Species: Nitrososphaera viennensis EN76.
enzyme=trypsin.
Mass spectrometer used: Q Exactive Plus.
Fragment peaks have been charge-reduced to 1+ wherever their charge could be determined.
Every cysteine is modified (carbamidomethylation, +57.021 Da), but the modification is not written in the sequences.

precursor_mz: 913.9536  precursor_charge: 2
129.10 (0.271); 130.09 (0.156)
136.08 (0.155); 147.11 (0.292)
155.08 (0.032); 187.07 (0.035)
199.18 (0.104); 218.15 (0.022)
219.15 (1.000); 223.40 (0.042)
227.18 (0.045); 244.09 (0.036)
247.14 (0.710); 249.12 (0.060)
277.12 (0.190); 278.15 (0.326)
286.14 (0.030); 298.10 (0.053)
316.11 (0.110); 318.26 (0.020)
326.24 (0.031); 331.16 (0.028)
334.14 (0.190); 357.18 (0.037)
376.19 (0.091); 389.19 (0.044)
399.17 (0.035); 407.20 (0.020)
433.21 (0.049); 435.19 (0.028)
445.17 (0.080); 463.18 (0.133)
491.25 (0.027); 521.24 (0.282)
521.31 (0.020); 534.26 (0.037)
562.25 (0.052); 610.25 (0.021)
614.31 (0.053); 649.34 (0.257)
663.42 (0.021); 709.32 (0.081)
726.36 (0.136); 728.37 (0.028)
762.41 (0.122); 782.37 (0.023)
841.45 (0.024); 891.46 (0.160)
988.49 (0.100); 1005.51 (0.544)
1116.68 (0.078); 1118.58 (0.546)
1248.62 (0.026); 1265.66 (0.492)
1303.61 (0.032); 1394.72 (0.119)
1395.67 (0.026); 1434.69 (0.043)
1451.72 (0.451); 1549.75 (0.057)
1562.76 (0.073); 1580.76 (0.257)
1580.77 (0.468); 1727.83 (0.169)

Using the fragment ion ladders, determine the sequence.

The precursor appears at m/z 913.9536 with charge 2+; its neutral mass is 1825.893 Da.

y ions in order from the C-terminus, measured from water plus a proton (19.018):
y1 147.11: +128.09 = K
y2 278.15: +131.04 = M
y3 407.20: +129.05 = E
y4 521.24: +114.04 = N
y5 649.34: +128.10 = K
y6 762.41: +113.07 = L/I
y7 891.46: +129.05 = E
y8 1005.51: +114.05 = N
y9 1118.58: +113.07 = L/I
y10 1265.66: +147.08 = F
y? 1451.72: +186.06 = a gap (could be W, or A + D, or E + G, in either order)
y? 1580.76: +129.04 = E
y? 1727.83: +147.07 = F
MH+ - last y ion: 99.07 = V

b ladder as read from the N-terminus, with a proton (1.007) as the base:
b2 247.14: +246.13 = a gap (could be F + V, in either order)
b3 376.19: +129.05 = E
b4 433.21: +57.02 = G
b5 562.25: +129.04 = E
b6 709.32: +147.07 = F
b? 1549.75: +840.43 = a gap, not read here
Remainder from the last b ion to MH+ minus water: 259.14 = a gap (could be K + M, in either order)

Matched to VFEGEFLNELKNEMK, 1825.892 Da calc. The ladders do not distinguish L from I.

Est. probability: 99%
Matched peaks: 147.11 y1 | 278.15 y2 | 407.20 y3 | 521.24 y4 | 649.34 y5 | 762.41 y6 | 891.46 y7 | 1005.51 y8 | 1118.58 y9 | 1265.66 y10 | 1451.72 y12 | 726.36 y12++ | 1580.76 y13 | 1727.83 y14 | 247.14 b2 | 376.19 b3 | 433.21 b4 | 562.25 b5 | 709.32 b6 | 1549.75 b13 | 129.10 y1-H2O | 130.09 y1-NH3 | 389.19 y3-H2O | 988.49 y8-NH3 | 1248.62 y10-NH3 | 1434.69 y12-NH3 | 1562.76 y13-H2O | 782.37 y13-NH3++ | 219.15 a2 | 534.26 a5 | 187.07 EG internal | 244.09 NE internal | 249.12 FE-CO internal | 277.12 FE internal | 298.10 EGE-H2O internal | 316.11 EGE internal | 334.14 FEG internal | 357.18 LNE internal | 463.18 FEGE internal